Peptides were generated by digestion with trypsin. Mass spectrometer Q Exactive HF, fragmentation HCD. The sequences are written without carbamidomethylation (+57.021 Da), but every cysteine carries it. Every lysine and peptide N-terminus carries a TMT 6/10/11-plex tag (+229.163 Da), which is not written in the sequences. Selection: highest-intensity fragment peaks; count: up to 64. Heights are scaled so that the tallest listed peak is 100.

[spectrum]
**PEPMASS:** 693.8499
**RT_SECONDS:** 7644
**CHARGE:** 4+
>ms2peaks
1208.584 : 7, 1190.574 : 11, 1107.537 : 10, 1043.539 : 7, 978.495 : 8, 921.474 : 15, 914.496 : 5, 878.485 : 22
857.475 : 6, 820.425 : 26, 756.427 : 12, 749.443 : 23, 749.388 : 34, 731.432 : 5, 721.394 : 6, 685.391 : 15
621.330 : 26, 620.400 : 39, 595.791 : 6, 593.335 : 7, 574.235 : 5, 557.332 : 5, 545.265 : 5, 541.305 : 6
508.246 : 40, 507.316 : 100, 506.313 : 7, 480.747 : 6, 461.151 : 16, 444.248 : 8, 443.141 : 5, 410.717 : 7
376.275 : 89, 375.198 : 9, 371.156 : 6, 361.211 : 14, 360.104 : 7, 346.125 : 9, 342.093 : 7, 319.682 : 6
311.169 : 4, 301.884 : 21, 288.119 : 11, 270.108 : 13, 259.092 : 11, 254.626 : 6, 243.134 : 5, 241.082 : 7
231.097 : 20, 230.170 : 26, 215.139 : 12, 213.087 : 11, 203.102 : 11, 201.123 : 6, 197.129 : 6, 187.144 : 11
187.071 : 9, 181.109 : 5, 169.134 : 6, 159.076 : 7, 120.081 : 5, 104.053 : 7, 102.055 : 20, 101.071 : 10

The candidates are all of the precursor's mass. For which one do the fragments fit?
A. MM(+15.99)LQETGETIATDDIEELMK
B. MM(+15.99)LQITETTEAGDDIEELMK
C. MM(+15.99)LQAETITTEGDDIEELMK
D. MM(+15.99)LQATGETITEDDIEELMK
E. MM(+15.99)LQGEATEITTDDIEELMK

D, MM(+15.99)LQATGETITEDDIEELMK. Matches (b and y ions) = 9 for A, 9 for B, 10 for C, 14 for D and 10 for E.

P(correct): 0.98
Peak assignments: 376.275 y1; 507.316 y2; 620.400 y3; 749.443 y4; 878.485 y5; 361.211 b1; 508.246 b2; 621.330 b3; 749.388 b4; 820.425 b5; 921.474 b6; 978.495 b7; 1107.537 b8; 1208.584 b9; 731.432 y4-18; 444.248 b2-64; 557.332 b3-64; 685.391 b4-64; 756.427 b5-64; 857.475 b6-64; 914.496 b7-64; 1043.539 b8-64; 1190.574 b9-18; 593.335 a3; 721.394 a4; 159.076 internal-TG; 187.071 internal-GE; 187.144 internal-TI-28; 197.129 internal-TI-18; 203.102 internal-ET-28; 213.087 internal-ET-18; 215.139 internal-TI; 231.097 internal-ET; 241.082 internal-EE-18; 243.134 internal-IE; 259.092 internal-EE; 270.108 internal-TGE-18; 288.119 internal-TGE; 342.093 internal-EDD-18; 346.125 internal-TED; 360.104 internal-EDD; 461.151 internal-TEDD; 101.071 immonium Q; 102.055 immonium E; 104.053 immonium M; 230.170 cleaved tag